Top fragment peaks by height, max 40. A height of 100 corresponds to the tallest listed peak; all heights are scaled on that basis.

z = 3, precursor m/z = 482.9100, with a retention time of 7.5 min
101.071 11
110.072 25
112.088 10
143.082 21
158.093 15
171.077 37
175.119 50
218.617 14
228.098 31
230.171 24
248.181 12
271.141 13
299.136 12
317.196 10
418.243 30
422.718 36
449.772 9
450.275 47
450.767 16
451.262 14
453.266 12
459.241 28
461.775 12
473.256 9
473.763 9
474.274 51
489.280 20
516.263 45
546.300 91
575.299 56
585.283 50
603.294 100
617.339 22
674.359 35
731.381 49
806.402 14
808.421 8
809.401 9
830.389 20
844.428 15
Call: [TMT6plex]-GGDGSP[Oxidation]GGAGATAAR (90%)
Modified residues: a TMT 6/10/11-plex tag on the N-terminus and oxidation on P6 | Formula: C54[13C]4H96N19[15N]O23 | Calculated mass: 1445.7062 Da | Precursor error: +1.4 ppm | Bonds covered: 11 of 14 | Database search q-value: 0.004 | From protein: Membrane-associated progesterone receptor component 2 (Pgrmc2, Q5XIU9) | Location: 20-34 | Stretches of unproven order: G1-D3
Fragment matches:
603.29  b5
546.30  y6
575.30  a5
585.28  b5-H2O
175.12  y1
731.38  y9
516.26  b4
171.08  int P[Oxidation]G
422.72  y10++
674.36  y8
228.10  int P[Oxidation]GG
418.24  y4
459.24  b3
230.17  tag ion
617.34  y7
143.08  int AA
830.39  b8
489.28  y5
844.43  y10
158.09  y1-NH3
299.14  int P[Oxidation]GGA
317.20  y3
112.09  imm. R-NH3

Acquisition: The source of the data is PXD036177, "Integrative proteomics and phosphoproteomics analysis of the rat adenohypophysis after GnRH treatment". Sample species: Rattus norvegicus. Recorded for this sample: material: adenohypophysis; multiplexed conditions: negative control and GnRH (gonadorelin) treated. Protease for the digest: trypsin. Acquisition details: instrument Q Exactive HF, fragmentation HCD.